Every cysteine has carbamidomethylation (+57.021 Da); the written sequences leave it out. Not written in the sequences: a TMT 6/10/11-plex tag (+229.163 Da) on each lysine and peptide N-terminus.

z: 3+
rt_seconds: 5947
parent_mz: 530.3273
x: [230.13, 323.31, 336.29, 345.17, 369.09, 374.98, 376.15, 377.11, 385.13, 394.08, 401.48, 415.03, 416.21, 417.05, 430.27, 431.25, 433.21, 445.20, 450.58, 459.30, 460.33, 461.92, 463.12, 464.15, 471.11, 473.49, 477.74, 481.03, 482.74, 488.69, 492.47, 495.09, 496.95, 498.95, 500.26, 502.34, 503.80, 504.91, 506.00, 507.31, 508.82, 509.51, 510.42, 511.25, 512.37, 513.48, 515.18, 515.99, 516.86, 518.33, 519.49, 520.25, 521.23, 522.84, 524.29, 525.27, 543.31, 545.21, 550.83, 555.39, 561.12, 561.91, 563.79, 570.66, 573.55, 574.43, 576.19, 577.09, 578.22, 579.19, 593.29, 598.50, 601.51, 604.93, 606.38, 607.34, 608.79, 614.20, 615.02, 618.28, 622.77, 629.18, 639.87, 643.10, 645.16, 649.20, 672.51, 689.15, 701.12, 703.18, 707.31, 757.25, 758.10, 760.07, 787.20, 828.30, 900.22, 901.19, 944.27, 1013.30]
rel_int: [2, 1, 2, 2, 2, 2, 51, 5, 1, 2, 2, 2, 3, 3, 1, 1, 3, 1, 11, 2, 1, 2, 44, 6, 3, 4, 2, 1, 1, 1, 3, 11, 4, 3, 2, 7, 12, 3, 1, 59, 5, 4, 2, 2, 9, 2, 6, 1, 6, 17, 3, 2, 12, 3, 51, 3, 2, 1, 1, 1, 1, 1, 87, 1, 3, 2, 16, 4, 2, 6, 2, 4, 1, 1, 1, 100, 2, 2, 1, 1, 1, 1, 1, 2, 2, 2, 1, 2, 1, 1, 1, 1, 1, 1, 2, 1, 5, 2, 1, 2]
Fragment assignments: 376.15 (y1), 463.12 (y2), 576.19 (y3), 787.20 (b5), 450.58 (b6^2), 507.31 (b7^2), 563.79 (b8^2), 607.34 (b9^2), 524.29 (precursor-H2O^3), 377.11 (y1 M+1), 464.15 (y2 M+1), 577.09 (y3 M+1)
Peptide: ENNSLLLLSK [98%]
Modified residues: only the fixed ones; Formula: C65[13C]8H127N15[15N]2O21; Backbone bonds with an ion: 5 of 9; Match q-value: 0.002; From protein: Biorientation of chromosomes in cell division protein 1-like 1 (Bod1l, E9Q6J5); Species: Mus musculus; Precursor neutral mass: 1587.960 Da; Residues whose order the peaks leave open: E1-L5

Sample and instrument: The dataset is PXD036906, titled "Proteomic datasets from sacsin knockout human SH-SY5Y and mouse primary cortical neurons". Derived from Mus musculus. Peptides were generated by digestion with trypsin. Fragmented using CID. Fragment masses are of low resolution, good to about 0.5 m/z.